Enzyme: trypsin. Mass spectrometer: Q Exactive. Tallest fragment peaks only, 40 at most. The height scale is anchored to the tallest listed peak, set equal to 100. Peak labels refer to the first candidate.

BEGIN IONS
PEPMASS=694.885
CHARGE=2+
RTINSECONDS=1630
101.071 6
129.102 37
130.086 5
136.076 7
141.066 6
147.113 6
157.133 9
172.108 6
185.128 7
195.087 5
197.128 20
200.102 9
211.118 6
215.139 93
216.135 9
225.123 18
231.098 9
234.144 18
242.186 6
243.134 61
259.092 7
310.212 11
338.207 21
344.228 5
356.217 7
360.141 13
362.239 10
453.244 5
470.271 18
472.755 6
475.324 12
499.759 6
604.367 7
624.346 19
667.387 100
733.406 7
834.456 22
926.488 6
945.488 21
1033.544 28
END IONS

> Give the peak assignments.
215.139: a2 | 243.134: b2 | 129.102: y1-H2O | 1033.544: y9 | 834.456: y7 | 338.207: b3-H2O | 945.488: y8-NH3 | 225.123: b2-H2O | 234.144: y2 | 360.141: int TEE | 475.324: y4 | 362.239: y3 | 231.098: int TE | 216.135: y2-H2O | 157.133: int IA-CO | 200.102: int AQ | 185.128: int IA | 604.367: y5 | 733.406: y6 | 259.092: int EE | 356.217: b3 | 242.186: int LK | 101.071: immonium Q | 147.113: y1 | 172.108: int AQ-CO | 472.755: y8-H2O++ | 130.086: y1-NH3 | 344.228: y3-H2O

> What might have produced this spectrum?
ELIAQTEELKSK, 99%

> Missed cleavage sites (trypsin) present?
The count is 1, after K10.